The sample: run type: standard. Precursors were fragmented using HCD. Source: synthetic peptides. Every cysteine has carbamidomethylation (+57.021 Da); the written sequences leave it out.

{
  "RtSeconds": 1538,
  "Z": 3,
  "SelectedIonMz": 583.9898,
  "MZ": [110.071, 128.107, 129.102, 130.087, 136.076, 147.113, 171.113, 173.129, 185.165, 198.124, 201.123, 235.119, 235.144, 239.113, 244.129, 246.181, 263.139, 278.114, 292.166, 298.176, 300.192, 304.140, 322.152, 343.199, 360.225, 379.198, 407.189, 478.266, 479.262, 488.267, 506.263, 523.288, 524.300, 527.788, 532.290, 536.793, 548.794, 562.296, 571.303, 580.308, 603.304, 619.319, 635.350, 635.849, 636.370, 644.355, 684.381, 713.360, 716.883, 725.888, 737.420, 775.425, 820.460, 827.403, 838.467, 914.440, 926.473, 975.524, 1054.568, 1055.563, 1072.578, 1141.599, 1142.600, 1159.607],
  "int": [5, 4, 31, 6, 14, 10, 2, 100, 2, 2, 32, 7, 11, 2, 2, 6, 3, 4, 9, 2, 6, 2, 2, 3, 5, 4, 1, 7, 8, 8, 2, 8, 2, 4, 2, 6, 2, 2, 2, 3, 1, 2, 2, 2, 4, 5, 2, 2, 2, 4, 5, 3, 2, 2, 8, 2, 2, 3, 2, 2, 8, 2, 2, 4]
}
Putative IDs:
1. SIVYKSPHTTIYNVK - 0.99
Mods: none
Molecular formula: C81H128N20O23
Share of listed intensity explained: 92%
Neutral mass: 1748.948 Da
Residues whose order the peaks leave open: S1-I2
Peaks accounted for:
mz,ion
173.129,a2
201.123,b2
129.102,y1-H2O
136.076,Imm-Y
235.144,int(VY-CO)
147.113,y1
292.166,int(YK)
479.262,y8-H2O²⁺
488.267,y8²⁺
1072.578,y9
838.467,y7
523.288,y4
235.119,int(PH)
478.266,int(VYKS)
130.087,y1-NH3
536.793,y9²⁺
300.192,b3
246.181,y2
737.420,y6
360.225,y3
644.355,y11²⁺
110.071,Imm-H
527.788,y9-H2O²⁺
1159.607,y10
379.198,int(YKS)
278.114,int(YN)
725.888,y12²⁺
636.370,y5
975.524,y8
580.308,y10²⁺
263.139,int(VY)
343.199,y3-NH3
571.303,y10-H2O²⁺
548.794,b10-H2O²⁺
304.140,int(SPH-H2O)
322.152,int(SPH)
635.849,y11-NH3²⁺
635.350,y11-H2O²⁺
716.883,y12-H2O²⁺
506.263,y4-NH3
1055.563,y9-H2O iso1
1054.568,y9-H2O
1142.600,y10-H2O iso1
239.113,int(HT)
1141.599,y10-H2O
820.460,y7-H2O
713.360,int(PHTTIY)